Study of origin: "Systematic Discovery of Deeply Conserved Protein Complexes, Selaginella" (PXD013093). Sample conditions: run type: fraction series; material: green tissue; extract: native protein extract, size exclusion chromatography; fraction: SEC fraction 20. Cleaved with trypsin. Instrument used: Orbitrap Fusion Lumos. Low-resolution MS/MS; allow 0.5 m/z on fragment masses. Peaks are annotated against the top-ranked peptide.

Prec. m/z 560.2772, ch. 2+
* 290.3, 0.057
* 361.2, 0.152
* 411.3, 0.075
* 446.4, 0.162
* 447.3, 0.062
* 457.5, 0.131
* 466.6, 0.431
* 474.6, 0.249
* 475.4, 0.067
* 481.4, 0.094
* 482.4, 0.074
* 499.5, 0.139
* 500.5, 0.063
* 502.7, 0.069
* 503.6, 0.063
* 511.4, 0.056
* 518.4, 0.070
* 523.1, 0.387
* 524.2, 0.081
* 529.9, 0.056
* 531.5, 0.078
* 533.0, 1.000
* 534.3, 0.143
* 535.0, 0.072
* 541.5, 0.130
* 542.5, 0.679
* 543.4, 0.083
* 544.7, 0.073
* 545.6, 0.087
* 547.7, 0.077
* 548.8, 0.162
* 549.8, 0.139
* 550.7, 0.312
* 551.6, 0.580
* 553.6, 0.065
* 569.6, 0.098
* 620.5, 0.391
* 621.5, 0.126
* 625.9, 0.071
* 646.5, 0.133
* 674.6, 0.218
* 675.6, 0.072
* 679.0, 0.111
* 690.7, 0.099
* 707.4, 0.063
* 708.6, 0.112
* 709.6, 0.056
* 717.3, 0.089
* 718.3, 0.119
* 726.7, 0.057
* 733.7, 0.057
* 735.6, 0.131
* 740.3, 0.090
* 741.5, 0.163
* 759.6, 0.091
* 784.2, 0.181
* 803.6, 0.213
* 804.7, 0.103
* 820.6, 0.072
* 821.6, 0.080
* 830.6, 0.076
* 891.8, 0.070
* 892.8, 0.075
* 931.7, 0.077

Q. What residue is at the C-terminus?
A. The residue is arginine (R).

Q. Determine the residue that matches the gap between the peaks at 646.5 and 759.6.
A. Gap 113.1: leucine or isoleucine (L/I), residue mass 113.1.

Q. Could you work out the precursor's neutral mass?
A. M = (m/z − 1.00728) × 2 = 1118.540 Da.

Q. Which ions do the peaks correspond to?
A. 551.6: p-18^2+; 466.6: y8^2+; 523.1: y9-18^2+; 474.6: y4; 674.6: y6; 803.6: y7; 741.5: b7-18; 446.4: b4; 361.2: y3; 646.5: b6; 457.5: y4-17 or y8-18^2+; 541.5: b5-18; 804.7: y7 isotope; 759.6: b7; 531.5: a5; 931.7: y8; 830.6: b8; 675.6: y6 isotope; 475.4: y4 isotope; 447.3: b4 isotope; 290.3: y2

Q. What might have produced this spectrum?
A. {"GMQELSLADR": 0.99}

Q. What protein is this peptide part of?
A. Aconitate hydratase (SELMODRAFT_133937, D8T7Z2), residues 296 to 305 (not unique: other genes encoding it, 1).

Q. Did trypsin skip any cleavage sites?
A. Missed sites: 0.

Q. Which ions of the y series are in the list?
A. y2, y3, y4, y6, y7 and y8.